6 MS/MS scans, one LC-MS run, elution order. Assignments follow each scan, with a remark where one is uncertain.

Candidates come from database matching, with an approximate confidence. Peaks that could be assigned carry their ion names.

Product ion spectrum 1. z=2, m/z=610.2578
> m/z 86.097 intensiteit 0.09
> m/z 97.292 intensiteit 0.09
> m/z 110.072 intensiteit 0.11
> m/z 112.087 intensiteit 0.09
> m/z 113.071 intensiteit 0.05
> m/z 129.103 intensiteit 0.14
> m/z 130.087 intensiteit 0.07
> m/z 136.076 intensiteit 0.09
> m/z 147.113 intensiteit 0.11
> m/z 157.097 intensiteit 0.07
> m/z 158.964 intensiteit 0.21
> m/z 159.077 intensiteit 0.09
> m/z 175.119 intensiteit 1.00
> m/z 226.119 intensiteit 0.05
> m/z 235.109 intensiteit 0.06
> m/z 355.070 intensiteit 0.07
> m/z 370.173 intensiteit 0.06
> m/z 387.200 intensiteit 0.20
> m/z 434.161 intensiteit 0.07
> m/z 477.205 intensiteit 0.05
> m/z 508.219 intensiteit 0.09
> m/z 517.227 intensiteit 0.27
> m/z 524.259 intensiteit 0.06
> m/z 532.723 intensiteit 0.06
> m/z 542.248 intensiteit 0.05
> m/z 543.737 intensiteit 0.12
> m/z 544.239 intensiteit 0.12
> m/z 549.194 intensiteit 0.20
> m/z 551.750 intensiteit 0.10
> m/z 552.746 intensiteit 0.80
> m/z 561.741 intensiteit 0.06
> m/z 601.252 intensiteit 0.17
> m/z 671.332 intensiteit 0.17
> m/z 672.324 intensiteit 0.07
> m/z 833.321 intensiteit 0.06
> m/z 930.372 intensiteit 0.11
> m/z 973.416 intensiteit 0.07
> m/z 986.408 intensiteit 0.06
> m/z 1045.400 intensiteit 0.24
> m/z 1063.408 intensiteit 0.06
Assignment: no confident match

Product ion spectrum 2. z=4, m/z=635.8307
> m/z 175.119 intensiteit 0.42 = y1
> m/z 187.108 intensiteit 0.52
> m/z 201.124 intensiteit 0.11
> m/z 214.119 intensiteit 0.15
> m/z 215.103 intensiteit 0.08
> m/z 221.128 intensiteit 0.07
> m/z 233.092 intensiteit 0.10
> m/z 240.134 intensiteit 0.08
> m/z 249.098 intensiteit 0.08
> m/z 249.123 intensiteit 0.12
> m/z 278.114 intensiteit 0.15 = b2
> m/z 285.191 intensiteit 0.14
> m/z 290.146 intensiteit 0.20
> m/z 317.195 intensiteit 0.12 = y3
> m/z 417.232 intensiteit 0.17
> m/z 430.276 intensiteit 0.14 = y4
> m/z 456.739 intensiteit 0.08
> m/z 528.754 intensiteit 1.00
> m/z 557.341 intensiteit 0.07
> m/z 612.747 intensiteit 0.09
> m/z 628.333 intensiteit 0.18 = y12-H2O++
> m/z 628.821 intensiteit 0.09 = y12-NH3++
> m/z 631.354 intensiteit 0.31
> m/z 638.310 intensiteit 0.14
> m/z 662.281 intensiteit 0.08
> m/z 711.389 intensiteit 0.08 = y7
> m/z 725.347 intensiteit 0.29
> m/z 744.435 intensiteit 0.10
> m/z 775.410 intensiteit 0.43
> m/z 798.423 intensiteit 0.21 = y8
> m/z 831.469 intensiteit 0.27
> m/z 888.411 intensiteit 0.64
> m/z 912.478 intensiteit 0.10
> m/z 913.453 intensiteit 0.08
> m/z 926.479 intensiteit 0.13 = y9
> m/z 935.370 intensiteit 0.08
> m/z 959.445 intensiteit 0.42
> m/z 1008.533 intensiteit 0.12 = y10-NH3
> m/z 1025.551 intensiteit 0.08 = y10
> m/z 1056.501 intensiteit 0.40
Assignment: YNAEKPKN(+0.98)AIHTFVQSGSHLAAR (80%); YN(+0.98)AEKPKNAIHTFVQSGSHLAAR (5%)

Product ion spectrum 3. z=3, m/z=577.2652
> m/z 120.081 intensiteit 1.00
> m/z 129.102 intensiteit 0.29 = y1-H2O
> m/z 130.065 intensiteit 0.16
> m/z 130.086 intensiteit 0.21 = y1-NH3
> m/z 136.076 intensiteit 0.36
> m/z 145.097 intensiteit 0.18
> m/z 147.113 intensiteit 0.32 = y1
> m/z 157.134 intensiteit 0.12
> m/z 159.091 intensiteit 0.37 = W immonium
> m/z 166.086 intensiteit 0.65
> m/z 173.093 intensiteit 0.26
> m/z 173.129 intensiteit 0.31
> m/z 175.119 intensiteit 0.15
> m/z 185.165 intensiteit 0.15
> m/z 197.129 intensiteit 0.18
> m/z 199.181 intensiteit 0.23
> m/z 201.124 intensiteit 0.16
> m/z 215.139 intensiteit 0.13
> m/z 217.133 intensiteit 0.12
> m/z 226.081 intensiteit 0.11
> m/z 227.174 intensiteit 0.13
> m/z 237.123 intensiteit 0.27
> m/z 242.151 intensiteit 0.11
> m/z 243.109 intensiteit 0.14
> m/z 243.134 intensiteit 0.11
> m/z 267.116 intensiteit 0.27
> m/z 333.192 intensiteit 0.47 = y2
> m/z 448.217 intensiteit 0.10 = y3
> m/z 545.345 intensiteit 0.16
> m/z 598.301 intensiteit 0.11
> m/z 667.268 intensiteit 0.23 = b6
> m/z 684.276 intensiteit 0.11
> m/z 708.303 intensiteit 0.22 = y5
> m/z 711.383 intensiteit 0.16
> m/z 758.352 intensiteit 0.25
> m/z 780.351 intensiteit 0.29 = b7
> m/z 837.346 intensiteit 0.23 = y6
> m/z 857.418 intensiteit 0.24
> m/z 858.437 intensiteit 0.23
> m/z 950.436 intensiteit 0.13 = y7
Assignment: M(+15.99)GPTELLIEMEDWK and a sodium ion in place of a proton (+21.982 Da), position not fixed by the fragments (85%); something unlisted (15%)

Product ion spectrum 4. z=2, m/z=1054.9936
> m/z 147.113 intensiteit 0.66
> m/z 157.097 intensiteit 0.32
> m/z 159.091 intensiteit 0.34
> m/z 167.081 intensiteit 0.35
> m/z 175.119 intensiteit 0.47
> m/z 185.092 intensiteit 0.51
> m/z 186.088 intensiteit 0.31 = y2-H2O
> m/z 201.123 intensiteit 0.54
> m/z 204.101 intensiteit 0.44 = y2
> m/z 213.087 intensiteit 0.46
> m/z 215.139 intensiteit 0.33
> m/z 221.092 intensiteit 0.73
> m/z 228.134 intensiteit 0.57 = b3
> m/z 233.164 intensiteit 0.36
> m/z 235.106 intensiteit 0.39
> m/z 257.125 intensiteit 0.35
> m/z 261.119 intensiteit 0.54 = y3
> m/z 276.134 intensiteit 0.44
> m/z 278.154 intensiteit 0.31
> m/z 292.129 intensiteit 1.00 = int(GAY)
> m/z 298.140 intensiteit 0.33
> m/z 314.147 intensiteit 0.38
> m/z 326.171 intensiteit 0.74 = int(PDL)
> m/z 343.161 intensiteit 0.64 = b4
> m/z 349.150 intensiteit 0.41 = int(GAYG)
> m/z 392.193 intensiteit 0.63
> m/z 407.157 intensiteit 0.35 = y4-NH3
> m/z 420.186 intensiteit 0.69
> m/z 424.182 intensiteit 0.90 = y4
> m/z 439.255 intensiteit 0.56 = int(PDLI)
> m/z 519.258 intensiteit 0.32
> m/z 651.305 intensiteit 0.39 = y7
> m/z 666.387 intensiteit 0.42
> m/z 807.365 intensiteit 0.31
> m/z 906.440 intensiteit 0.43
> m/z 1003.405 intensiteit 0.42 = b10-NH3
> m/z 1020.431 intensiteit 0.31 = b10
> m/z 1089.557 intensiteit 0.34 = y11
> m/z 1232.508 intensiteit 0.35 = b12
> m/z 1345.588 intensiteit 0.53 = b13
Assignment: GAVDIDDNGYPDLIVGAYGAN (90%)
PTMs: none | Calculated mass: 2107.9698 Da | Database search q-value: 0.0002

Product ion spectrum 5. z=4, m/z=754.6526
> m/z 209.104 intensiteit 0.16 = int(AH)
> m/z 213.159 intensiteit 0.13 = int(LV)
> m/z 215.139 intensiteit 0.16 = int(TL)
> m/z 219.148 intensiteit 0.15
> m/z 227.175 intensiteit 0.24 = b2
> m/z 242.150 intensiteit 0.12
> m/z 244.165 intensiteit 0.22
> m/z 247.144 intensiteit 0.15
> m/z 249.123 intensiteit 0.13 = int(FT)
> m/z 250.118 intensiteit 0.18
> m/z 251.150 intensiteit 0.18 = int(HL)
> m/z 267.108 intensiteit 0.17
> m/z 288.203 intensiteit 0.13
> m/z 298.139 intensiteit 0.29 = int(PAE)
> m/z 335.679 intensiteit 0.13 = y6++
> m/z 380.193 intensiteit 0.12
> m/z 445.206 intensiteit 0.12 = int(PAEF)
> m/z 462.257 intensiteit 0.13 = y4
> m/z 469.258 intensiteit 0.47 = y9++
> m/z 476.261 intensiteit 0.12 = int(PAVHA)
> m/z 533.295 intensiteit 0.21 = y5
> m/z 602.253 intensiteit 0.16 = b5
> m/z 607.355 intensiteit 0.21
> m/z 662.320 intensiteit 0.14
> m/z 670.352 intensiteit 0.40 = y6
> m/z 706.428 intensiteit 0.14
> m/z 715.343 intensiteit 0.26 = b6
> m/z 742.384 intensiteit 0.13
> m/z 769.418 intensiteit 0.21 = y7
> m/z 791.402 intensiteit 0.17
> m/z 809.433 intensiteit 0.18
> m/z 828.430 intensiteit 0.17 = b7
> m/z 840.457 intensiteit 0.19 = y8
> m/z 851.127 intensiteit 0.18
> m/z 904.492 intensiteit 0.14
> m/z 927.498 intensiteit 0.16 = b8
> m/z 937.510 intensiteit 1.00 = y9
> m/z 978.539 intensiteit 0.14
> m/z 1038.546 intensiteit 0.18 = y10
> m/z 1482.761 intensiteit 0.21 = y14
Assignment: LLSHC(+47.98)LLVTLAAHLPAEFTPAVHASLDK (35%); something unlisted (65%)

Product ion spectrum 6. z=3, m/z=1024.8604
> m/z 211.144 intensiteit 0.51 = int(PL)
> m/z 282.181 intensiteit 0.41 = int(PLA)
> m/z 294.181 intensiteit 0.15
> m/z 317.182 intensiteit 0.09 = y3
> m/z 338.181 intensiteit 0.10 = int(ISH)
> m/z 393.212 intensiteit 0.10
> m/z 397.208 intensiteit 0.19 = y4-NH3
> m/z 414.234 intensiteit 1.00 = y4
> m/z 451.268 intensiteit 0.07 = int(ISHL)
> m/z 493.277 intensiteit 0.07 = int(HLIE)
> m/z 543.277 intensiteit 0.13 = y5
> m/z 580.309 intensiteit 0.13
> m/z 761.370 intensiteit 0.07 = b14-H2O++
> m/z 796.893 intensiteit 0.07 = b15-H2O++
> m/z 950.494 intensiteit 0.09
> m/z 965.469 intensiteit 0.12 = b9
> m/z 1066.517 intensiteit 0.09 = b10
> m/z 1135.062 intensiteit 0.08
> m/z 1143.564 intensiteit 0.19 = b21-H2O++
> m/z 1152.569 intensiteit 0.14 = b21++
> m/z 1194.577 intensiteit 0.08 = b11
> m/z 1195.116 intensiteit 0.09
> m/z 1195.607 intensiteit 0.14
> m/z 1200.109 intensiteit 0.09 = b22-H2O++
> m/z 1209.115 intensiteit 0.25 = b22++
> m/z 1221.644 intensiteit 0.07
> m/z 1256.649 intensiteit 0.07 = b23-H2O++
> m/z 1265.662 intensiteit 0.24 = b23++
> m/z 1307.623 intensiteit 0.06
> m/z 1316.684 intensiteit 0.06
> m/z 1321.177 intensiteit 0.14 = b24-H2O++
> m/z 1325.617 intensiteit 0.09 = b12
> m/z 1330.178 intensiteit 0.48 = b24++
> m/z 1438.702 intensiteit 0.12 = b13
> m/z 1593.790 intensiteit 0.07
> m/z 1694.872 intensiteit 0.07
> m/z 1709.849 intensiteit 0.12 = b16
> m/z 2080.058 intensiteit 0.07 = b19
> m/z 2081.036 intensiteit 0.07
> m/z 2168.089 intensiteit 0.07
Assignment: EGISQEALHTQMLTAVQEISHLIEPLAN (90%)
PTMs: none | Calculated mass: 3071.5598 Da | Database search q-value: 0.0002

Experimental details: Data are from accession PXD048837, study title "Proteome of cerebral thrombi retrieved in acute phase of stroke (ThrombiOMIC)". Source species: Homo sapiens. Sample details: material: cerebral thrombus; clinical group: acute ischemic stroke with large vessel occlusion; treatment: mechanical thrombectomy; extract: gel portion 130-40 kDa, in-gel tryptic digest. The sample was digested using trypsin. Mass spectrometer Q Exactive, fragmentation HCD.